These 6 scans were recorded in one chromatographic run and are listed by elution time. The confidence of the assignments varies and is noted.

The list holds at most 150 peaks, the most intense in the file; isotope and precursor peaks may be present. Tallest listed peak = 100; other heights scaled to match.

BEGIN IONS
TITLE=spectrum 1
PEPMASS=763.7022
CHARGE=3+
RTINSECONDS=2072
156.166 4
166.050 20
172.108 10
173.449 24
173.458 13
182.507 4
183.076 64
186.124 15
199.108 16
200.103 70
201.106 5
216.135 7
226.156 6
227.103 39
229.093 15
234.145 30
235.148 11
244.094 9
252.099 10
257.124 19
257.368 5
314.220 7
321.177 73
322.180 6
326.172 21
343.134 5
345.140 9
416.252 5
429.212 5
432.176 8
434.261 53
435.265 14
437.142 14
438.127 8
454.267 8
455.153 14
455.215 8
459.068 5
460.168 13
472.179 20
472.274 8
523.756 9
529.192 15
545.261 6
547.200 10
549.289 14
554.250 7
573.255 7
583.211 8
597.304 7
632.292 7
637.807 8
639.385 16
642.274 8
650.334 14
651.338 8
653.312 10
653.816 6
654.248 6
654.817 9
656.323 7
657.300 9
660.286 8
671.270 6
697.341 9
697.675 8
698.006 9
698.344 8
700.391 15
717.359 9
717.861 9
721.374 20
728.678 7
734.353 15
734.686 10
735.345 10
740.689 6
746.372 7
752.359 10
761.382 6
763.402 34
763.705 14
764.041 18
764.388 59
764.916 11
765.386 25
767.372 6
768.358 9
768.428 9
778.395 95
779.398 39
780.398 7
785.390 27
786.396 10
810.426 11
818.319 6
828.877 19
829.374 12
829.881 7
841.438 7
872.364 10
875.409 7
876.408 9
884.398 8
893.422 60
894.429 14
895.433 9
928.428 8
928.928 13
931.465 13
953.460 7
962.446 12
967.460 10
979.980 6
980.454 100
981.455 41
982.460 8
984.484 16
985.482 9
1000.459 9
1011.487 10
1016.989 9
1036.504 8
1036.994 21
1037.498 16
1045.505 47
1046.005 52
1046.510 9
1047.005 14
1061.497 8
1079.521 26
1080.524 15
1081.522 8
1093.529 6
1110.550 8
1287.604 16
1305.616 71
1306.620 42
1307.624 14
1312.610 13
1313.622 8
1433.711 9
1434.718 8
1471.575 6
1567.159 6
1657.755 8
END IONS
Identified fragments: 234.145 y(2) | 321.177 y(3) | 434.261 y(4) | 549.289 y(5) | 650.334 y(6) | 721.374 y(7) | 778.395 y(8) | 893.422 y(9) | 980.454 y(10) | 1079.521 y(11) | 1305.616 y(13) | 653.312 y(13)++ | 1433.711 y(14) | 717.359 y(14)++ | 931.465 y(18)++ | 1016.989 y(20)++ | 1045.505 y(21)++ | 697.341 y(21)+++ | 200.103 b(2) | 257.124 b(3) | 671.270 b(7) | 984.484 b(10) | 928.428 b(19)++ | 216.135 y(2)-H2O | 416.252 y(4)-H2O | 875.409 y(9)-H2O | 962.446 y(10)-H2O | 1287.604 y(13)-H2O | 1036.504 y(21)-H2O++ | 1036.994 y(21)-NH3++ | 183.076 b(2)-NH3 | 654.248 b(7)-NH3 | 967.460 b(10)-NH3 | 172.108 a(2) | 763.705 precursor+++ | 186.124 int GK | 199.108 int PE-CO | 226.156 int KP | 227.103 int PE | 229.093 int NN | 244.094 int NE | 314.220 int GKK | 326.172 int PEV | 343.134 int GGNN | 345.140 int N[Deamidated]GAT | 429.212 int NEGK | 454.267 int KPEV | 201.106 b(2) isotope | 235.148 y(2) isotope | 322.180 y(3) isotope | 435.265 y(4) isotope | 651.338 y(6) isotope | 653.816 y(13)++ isotope | 697.675 y(21)+++ isotope | 698.006 y(21)+++ 2nd isotope | 698.344 y(21)+++ 3rd isotope | 717.861 y(14)++ isotope | 764.041 precursor+++ isotope | 779.398 y(8) isotope | 780.398 y(8) 2nd isotope | 894.429 y(9) isotope | 895.433 y(9) 2nd isotope | 928.928 b(19)++ isotope | 981.455 y(10) isotope | 982.460 y(10) 2nd isotope | 985.482 b(10) isotope | 1037.498 y(21)-NH3++ isotope | 1046.005 y(21)++ isotope | 1046.510 y(21)++ 2nd isotope | 1047.005 y(21)++ 3rd isotope | 1080.524 y(11) isotope | 1081.522 y(11) 2nd isotope | 1306.620 y(13) isotope | 1307.624 y(13) 2nd isotope | 1434.718 y(14) isotope
Peptide call: AQGGNNEGKKPEVSN[Deamidated]GATDISSK
Estimated confidence: 99%
Error: -1.4 ppm
Measured neutral mass: 2288.085 Da
Order not fixed by the main ion series: A1-Q2, G4-N5, N6-E7, G8-K9, P11-E12, S22-K23

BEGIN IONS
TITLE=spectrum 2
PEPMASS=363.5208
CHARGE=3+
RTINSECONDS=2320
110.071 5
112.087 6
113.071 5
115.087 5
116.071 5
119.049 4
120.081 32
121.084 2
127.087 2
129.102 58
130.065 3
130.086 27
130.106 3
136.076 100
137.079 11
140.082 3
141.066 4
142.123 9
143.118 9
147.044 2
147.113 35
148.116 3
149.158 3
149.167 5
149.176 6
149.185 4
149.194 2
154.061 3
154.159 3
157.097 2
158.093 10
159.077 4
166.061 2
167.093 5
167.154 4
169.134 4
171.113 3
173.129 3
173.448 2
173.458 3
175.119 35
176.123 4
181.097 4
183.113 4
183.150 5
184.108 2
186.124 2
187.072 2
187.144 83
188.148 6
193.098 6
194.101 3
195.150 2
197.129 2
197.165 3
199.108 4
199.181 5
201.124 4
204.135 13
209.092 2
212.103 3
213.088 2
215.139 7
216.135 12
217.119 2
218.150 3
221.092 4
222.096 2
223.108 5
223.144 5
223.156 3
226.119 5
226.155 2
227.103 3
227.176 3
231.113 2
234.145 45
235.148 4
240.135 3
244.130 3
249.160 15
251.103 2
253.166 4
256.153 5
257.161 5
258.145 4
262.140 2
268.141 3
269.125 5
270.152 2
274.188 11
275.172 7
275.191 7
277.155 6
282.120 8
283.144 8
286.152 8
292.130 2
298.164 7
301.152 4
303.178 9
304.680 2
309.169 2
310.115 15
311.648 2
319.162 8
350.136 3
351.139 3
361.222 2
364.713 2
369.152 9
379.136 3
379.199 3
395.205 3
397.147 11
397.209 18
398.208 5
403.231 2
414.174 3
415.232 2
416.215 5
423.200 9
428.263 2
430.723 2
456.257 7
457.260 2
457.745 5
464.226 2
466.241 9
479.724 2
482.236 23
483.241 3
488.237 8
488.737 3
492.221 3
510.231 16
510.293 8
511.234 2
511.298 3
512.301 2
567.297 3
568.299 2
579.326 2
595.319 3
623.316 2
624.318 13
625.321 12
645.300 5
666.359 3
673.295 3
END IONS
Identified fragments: 175.119 y(1) | 303.178 y(2) | 466.241 y(3) | 579.326 y(4) | 666.359 y(5) | 430.723 y(6)++ | 488.237 y(7)++ | 423.200 b(3) | 212.103 b(3)++ | 510.231 b(4) | 623.316 b(5) | 158.093 y(1)-NH3 | 286.152 y(2)-NH3 | 479.724 y(7)-NH3++ | 492.221 b(4)-H2O | 201.124 a(2) | 395.205 a(3) | 482.236 a(4) | 595.319 a(5) | 379.136 int DH[Carbamidomethyl]S-H2O | 397.147 int DH[Carbamidomethyl]S | 110.071 immonium H | 112.087 immonium R-NH3 | 136.076 immonium Y | 137.079 immonium Y isotope | 176.123 y(1) isotope | 483.241 a(4) isotope | 488.737 y(7)++ isotope | 511.234 b(4) isotope
Peptide call: LDH[Carbamidomethyl]SLYQR
Estimated confidence: 70%
Alternatives: anything else (30%)
Measured neutral mass: 1087.541 Da

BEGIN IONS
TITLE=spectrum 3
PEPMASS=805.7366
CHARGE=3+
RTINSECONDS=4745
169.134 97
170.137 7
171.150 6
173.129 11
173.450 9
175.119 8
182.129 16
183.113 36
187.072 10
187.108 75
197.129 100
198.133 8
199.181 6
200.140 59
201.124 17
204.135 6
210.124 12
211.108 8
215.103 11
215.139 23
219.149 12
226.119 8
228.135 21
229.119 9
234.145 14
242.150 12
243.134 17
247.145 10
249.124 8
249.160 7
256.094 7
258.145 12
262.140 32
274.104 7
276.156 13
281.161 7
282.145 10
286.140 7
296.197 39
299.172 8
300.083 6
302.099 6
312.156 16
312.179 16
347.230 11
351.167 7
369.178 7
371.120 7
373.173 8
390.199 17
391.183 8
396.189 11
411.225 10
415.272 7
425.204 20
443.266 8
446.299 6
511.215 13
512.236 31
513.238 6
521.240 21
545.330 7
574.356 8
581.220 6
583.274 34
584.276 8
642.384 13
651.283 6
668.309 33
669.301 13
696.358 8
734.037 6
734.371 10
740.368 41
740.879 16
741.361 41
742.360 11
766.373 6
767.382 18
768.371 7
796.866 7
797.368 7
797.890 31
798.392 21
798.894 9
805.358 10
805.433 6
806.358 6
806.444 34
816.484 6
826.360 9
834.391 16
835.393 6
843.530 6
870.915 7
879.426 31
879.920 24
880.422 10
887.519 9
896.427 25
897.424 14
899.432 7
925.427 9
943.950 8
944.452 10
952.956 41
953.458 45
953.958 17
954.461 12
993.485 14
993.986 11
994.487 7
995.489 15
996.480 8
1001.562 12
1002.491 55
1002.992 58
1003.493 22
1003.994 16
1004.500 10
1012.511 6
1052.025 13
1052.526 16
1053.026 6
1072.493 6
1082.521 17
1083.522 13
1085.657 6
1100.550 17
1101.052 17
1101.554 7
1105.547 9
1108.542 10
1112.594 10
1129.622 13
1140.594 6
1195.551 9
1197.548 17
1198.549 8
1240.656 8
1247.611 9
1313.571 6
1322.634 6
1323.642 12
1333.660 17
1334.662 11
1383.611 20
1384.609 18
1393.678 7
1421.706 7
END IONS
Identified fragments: 262.140 y(2) | 425.204 y(3) | 512.236 y(4) | 583.274 y(5) | 696.358 y(6) | 1195.551 y(11) | 1323.642 y(12) | 797.890 y(14)++ | 879.426 y(15)++ | 952.956 y(16)++ | 1002.491 y(17)++ | 1052.025 y(18)++ | 1100.550 y(19)++ | 734.037 y(19)+++ | 215.103 b(2) | 312.156 b(3) | 411.225 b(4) | 870.915 y(15)-NH3++ | 943.950 y(16)-H2O++ | 944.452 y(16)-NH3++ | 993.485 y(17)-H2O++ | 187.108 a(2) | 296.197 int VPV | 443.266 int PVVF | 513.238 y(4) isotope | 584.276 y(5) isotope | 734.371 y(19)+++ isotope | 798.392 y(14)++ isotope | 798.894 y(14)++ 2nd isotope | 879.920 y(15)++ isotope | 880.422 y(15)++ 2nd isotope | 953.458 y(16)++ isotope | 953.958 y(16)++ 2nd isotope | 954.461 y(16)++ 3rd isotope | 993.986 y(17)-H2O++ isotope | 994.487 y(17)-H2O++ 2nd isotope | 1002.992 y(17)++ isotope | 1003.493 y(17)++ 2nd isotope | 1003.994 y(17)++ 3rd isotope | 1052.526 y(18)++ isotope | 1053.026 y(18)++ 2nd isotope | 1101.052 y(19)++ isotope | 1101.554 y(19)++ 2nd isotope
Peptide call: DVPVVFYN[Deamidated]RKPSDEAIASYDK at M+1
Estimated confidence: 90%
Measured neutral mass: 2414.188 Da (M+1 peak)
Order not fixed by the main ion series: D1-V2, N8-R9, P11-A15, D20-K21

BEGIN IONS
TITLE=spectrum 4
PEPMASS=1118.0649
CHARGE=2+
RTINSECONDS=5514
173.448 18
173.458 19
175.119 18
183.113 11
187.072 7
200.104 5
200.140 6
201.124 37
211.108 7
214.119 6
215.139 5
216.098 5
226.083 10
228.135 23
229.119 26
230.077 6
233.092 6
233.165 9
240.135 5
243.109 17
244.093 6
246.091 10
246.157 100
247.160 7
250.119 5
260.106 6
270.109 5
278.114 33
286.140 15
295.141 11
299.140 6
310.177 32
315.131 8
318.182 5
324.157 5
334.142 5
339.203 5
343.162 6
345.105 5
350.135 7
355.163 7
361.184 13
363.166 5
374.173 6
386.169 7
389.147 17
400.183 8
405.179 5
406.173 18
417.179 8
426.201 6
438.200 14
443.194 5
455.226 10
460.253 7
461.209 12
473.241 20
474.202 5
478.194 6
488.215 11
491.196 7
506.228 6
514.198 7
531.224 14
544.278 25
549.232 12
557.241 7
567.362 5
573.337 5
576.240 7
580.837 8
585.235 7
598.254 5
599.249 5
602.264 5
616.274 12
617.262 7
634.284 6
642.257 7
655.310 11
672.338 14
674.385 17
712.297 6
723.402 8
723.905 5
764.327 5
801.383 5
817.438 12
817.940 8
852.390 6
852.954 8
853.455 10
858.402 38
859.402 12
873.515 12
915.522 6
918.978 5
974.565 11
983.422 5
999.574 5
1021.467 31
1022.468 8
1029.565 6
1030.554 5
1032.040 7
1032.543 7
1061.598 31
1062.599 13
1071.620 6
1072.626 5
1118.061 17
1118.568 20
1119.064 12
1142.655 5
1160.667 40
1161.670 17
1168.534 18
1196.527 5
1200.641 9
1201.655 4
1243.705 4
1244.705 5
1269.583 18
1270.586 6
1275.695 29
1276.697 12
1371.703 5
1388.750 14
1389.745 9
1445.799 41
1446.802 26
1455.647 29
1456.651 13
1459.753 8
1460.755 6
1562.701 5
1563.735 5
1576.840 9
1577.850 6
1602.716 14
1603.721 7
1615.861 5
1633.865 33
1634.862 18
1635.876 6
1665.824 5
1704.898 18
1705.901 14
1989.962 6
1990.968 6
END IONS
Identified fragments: 175.119 y(1) | 246.157 y(2) | 361.184 y(3) | 460.253 y(4) | 573.337 y(5) | 674.385 y(6) | 873.515 y(8) | 974.565 y(9) | 1061.598 y(10) | 1160.667 y(11) | 580.837 y(11)++ | 1275.695 y(12) | 1445.799 y(14) | 723.402 y(14)++ | 1576.840 y(15) | 1633.865 y(16) | 817.438 y(16)++ | 1704.898 y(17) | 852.954 y(17)++ | 1032.040 y(20)++ | 286.140 b(3) | 400.183 b(4) | 531.224 b(5) | 602.264 b(6) | 1989.962 b(20) | 1142.655 y(11)-H2O | 1615.861 y(16)-H2O | 514.198 b(5)-NH3 | 585.235 b(6)-NH3 | 642.257 b(7)-NH3 | 1118.061 precursor++ | 246.091 int GMG | 260.106 int MAG | 343.162 int DLN | 417.179 int MGLD | 474.202 int DLNM | 247.160 y(2) isotope | 723.905 y(14)++ isotope | 817.940 y(16)++ isotope | 853.455 y(17)++ isotope | 1032.543 y(20)++ isotope | 1062.599 y(10) isotope | 1118.568 precursor++ isotope | 1119.064 precursor++ 2nd isotope | 1161.670 y(11) isotope | 1276.697 y(12) isotope | 1446.802 y(14) isotope | 1577.850 y(15) isotope | 1634.862 y(16) isotope | 1635.876 y(16) 2nd isotope | 1705.901 y(17) isotope | 1990.968 b(20) isotope
Peptide call: GDLNMAGMGLDVSTGK[Methyl]TIVDAR
Estimated confidence: 90%
Error: +5.3 ppm
Measured neutral mass: 2234.115 Da
Order not fixed by the main ion series: G1-D2, G9-L10, G15-K16

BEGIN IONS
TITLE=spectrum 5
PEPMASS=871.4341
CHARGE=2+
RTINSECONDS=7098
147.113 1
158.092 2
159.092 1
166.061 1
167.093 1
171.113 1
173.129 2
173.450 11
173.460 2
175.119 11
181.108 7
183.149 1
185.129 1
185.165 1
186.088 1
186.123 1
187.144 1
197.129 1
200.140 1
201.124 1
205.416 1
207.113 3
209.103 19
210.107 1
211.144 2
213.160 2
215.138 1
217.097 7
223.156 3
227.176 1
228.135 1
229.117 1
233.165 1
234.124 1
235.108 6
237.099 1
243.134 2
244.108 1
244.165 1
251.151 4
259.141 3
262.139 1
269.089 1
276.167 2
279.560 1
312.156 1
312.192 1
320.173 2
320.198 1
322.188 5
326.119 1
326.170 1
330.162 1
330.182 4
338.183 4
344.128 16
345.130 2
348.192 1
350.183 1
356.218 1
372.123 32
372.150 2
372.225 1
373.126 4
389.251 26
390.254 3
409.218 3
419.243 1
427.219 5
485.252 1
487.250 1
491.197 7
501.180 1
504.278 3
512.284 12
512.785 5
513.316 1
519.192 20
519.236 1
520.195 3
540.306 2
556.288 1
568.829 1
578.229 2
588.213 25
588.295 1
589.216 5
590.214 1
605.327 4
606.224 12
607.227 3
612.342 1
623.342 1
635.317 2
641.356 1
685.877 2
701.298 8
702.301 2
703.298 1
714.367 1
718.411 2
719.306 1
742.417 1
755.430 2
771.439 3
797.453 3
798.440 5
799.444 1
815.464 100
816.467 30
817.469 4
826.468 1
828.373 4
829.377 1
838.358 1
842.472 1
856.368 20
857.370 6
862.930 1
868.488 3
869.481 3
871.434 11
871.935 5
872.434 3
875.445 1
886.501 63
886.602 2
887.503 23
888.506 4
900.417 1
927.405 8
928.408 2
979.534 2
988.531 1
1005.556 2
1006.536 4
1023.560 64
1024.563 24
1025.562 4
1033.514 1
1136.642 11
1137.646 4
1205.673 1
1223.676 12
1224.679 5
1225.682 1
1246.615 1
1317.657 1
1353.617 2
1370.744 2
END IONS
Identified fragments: 175.119 y(1) | 276.167 y(2) | 389.251 y(3) | 504.278 y(4) | 605.327 y(5) | 718.411 y(6) | 815.464 y(7) | 886.501 y(8) | 1023.560 y(9) | 512.284 y(9)++ | 1136.642 y(10) | 568.829 y(10)++ | 1223.676 y(11) | 612.342 y(11)++ | 1370.744 y(12) | 685.877 y(12)++ | 742.417 y(13)++ | 372.123 b(3) | 519.192 b(4) | 606.224 b(5) | 719.306 b(6) | 856.368 b(7) | 927.405 b(8) | 1353.617 b(12) | 158.092 y(1)-NH3 | 259.141 y(2)-NH3 | 372.225 y(3)-NH3 | 487.250 y(4)-NH3 | 588.295 y(5)-NH3 | 797.453 y(7)-H2O | 798.440 y(7)-NH3 | 868.488 y(8)-H2O | 869.481 y(8)-NH3 | 1005.556 y(9)-H2O | 1006.536 y(9)-NH3 | 1205.673 y(11)-H2O | 501.180 b(4)-H2O | 588.213 b(5)-H2O | 701.298 b(6)-H2O | 838.358 b(7)-H2O | 344.128 a(3) | 491.197 a(4) | 578.229 a(5) | 828.373 a(7) | 871.434 precursor++ | 173.129 int SI-CO | 181.108 int HA-CO | 183.149 int PL-CO | 187.144 int LT-CO | 197.129 int LT-H2O | 201.124 int SI | 207.113 int FS-CO | 209.103 int HA | 211.144 int PL | 215.138 int LT | 217.097 int FS-H2O | 223.156 int IH-CO | 229.117 int DI | 235.108 int FS | 251.151 int IH | 312.192 int PLT | 320.173 int SIH-H2O | 322.188 int IHA | 330.182 int IFS-H2O | 338.183 int SIH | 348.192 int IFS | 409.218 int SIHA | 419.243 int IHAP | 427.219 int PLTD | 485.252 int FSIH | 540.306 int PLTDL | 641.356 int PLTDLT | 210.107 int HA isotope | 345.130 a(3) isotope | 373.126 b(3) isotope | 390.254 y(3) isotope | 512.785 y(9)++ isotope | 520.195 b(4) isotope | 589.216 b(5)-H2O isotope | 590.214 b(5)-H2O 2nd isotope | 607.227 b(5) isotope | 702.301 b(6)-H2O isotope | 703.298 b(6)-H2O 2nd isotope | 799.444 y(7)-NH3 isotope | 816.467 y(7) isotope | 817.469 y(7) 2nd isotope | 829.377 a(7) isotope | 857.370 b(7) isotope | 871.935 precursor++ isotope | 872.434 precursor++ 2nd isotope | 887.503 y(8) isotope | 888.506 y(8) 2nd isotope | 928.408 b(8) isotope | 1024.563 y(9) isotope | 1025.562 y(9) 2nd isotope | 1137.646 y(10) isotope | 1224.679 y(11) isotope | 1225.682 y(11) 2nd isotope
Peptide call: C[Pyro-carbamidomethyl]DIFSIHAPLTDLTR
Estimated confidence: 70%
Alternatives: anything else (30%)
Measured neutral mass: 1740.854 Da

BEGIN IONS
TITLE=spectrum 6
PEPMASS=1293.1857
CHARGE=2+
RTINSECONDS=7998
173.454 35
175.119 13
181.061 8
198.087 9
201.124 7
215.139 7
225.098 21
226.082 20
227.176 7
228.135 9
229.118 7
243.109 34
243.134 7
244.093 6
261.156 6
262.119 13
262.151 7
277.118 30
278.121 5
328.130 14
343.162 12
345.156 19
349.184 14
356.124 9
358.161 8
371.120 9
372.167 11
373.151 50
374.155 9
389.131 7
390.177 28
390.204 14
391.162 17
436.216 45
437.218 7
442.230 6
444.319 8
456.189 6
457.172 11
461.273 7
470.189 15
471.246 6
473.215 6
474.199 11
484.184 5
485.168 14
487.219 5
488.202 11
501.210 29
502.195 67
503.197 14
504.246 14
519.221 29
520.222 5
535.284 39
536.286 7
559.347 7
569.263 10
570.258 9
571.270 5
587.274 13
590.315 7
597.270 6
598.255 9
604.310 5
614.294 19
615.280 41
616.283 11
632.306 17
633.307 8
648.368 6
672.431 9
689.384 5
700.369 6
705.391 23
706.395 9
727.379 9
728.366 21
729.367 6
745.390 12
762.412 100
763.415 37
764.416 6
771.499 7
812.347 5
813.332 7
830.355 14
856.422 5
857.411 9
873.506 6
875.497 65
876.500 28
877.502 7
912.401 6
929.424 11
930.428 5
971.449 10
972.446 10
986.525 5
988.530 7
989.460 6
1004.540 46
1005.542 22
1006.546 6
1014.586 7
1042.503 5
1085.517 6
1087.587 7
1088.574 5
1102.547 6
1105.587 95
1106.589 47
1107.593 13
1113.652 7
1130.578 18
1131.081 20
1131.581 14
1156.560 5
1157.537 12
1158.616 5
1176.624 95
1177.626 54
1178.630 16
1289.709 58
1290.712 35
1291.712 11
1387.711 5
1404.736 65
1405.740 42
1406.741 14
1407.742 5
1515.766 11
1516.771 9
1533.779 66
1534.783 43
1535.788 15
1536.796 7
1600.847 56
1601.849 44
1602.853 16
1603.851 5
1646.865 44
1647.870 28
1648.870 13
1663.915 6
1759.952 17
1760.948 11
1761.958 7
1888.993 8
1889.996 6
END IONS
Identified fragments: 175.119 y(1) | 1102.547 y(9) | 1600.847 y(14) | 243.134 b(2) | 614.294 b(5) | 727.379 b(6) | 856.422 b(7) | 1004.540 b(17)++ | 1085.517 y(9)-NH3 | 215.139 a(2) | 1601.849 y(14) isotope | 1602.853 y(14) 2nd isotope | 1603.851 y(14) 3rd isotope
Peptide call: IEIEEIEKAVNITKEMHLSAMR at M+1
Estimated confidence: 45%
Alternatives: anything else (55%)
Measured neutral mass: 2584.357 Da (M+1 peak)

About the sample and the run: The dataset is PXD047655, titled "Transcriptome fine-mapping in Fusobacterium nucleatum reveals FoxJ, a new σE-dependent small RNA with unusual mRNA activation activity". The sample originates from Fusobacterium nucleatum subsp. nucleatum ATCC 23726. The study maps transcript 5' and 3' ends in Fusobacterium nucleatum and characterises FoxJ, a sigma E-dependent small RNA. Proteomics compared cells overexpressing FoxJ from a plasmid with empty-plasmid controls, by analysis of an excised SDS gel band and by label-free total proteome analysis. Experimental condition: strain: ATCC 23726; material: cells; genome: NZ_CP028109.1. The digesting enzyme was trypsin. Fragmentation was carried out by HCD, with Orbitrap Fusion as the instrument.